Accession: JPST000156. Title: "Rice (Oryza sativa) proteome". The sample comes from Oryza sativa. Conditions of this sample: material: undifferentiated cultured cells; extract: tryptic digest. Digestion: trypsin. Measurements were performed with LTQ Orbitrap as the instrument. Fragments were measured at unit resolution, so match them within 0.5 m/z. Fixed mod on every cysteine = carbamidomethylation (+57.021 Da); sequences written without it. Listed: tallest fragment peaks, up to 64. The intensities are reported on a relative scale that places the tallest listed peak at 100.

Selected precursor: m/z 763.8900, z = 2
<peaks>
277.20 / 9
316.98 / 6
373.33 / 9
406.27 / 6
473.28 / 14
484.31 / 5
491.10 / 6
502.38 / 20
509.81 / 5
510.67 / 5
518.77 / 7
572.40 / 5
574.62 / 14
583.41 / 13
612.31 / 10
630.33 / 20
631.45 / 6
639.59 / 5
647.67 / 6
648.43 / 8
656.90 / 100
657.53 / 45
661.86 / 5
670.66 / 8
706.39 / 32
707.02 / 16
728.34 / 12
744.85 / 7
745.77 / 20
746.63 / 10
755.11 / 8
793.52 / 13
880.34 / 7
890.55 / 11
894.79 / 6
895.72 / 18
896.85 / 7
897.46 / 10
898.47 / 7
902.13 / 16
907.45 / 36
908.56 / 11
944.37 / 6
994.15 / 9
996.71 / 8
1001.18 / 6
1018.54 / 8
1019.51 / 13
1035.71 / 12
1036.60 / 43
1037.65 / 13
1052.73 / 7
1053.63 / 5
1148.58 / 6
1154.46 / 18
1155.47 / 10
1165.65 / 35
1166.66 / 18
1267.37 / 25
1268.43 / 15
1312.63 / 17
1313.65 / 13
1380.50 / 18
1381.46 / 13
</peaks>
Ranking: {"DVFEENYKELIK": 0.99}
Calculated mass: 1525.7664 Da; Precursor mass error: -0.6 ppm; Cleavages seen: 11 of 11; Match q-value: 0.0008
Explained peaks: 373.33 [y3] | 473.28 [b4-H2O] | 484.31 [y4-H2O] | 491.10 [b4] | 502.38 [y4] | 509.81 [y8-H2O++] | 518.77 [y8++] | 583.41 [y9++] | 612.31 [y5-H2O] | 630.33 [y5] | 631.45 [y5 13C] | 656.90 [y10++] | 706.39 [y11++] | 755.11 [precursor-H2O++] | 793.52 [y6] | 880.34 [b7-NH3] | 890.55 [y7-NH3] | 897.46 [b7] | 907.45 [y7] | 908.56 [y7 13C] | 1018.54 [y8-H2O] | 1019.51 [y8-NH3] | 1036.60 [y8] | 1037.65 [y8 13C] | 1148.58 [y9-NH3] | 1154.46 [b9] | 1155.47 [b9 13C] | 1165.65 [y9] | 1166.66 [y9 13C] | 1267.37 [b10] | 1268.43 [b10 13C] | 1312.63 [y10] | 1313.65 [y10 13C] | 1380.50 [b11] | 1381.46 [b11 13C]